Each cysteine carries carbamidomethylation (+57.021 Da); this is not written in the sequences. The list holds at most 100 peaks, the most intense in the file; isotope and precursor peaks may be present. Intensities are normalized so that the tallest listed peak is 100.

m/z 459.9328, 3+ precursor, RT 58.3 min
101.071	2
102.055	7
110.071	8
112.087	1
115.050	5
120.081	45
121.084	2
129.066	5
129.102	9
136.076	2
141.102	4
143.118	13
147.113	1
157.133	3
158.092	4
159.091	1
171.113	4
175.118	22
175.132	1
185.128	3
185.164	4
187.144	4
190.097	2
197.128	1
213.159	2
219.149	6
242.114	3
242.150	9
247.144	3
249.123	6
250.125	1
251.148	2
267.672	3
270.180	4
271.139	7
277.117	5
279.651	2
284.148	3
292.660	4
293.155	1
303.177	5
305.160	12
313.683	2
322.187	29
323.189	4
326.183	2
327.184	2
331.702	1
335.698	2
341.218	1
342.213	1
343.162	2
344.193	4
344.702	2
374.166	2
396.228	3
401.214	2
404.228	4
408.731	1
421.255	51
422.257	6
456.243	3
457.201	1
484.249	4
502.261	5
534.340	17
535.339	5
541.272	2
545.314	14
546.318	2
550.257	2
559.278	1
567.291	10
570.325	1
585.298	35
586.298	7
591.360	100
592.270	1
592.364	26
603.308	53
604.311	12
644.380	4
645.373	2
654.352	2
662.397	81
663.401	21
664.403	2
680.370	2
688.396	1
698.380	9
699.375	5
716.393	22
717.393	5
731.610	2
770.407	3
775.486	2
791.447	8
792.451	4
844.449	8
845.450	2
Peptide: K[GG]TGTTIAGLVFR [0.99]
PTMs: a diglycine remnant of ubiquitin on K1; Molecular formula: C61H104N18O18; Matched intensity: 80%; Bond coverage: 10 of 11; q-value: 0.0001; From protein: Proteasome subunit beta type-10 (Psmb10, O35955); Stretches of unproven order: K1-T2
Explained peaks:
101.07 → internal-AG-CO
112.09 → imm(R-NH3)
120.08 → imm(F)
121.08 → imm(F) isotope
129.07 → internal-AG
143.12 → internal-GL-CO
157.13 → internal-IA-CO
158.09 → y1-NH3
171.11 → internal-GL
175.12 → y1
185.13 → internal-IA
185.16 → internal-LV-CO
213.16 → internal-LV
219.15 → internal-VF-CO
242.15 → internal-IAG
247.14 → internal-VF
267.67 → y4^2
270.18 → internal-GLV
293.16 → b5-H2O^2
305.16 → y2-NH3
322.19 → y2
323.19 → y2 isotope
326.18 → b2-H2O
331.70 → y6^2
341.22 → internal-AGLV
344.19 → b2
401.21 → b3
404.23 → y3-NH3
421.26 → y3
422.26 → y3 isotope
484.25 → b4-H2O
502.26 → b4
534.34 → y4
535.34 → y4 isotope
585.30 → b5-H2O
586.30 → b5-H2O isotope
591.36 → y5
592.36 → y5 isotope
603.31 → b5
604.31 → b5 isotope
645.37 → y6-NH3
662.40 → y6
663.40 → y6 isotope
664.40 → y6 2nd isotope
688.40 → a6
698.38 → b6-H2O
716.39 → b6
717.39 → b6 isotope
770.41 → b7-NH3
775.49 → y7
844.45 → b8
845.45 → b8 isotope

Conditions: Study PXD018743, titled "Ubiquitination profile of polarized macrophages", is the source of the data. The biological source of the sample is Mus musculus. Recorded for this sample: material: macrophages; treatment: vehicle (PBS); extract: K-ε-GG ubiquitin remnant peptide enrichment. Digestion was done with trypsin. Instrument: Q Exactive; fragmentation: HCD.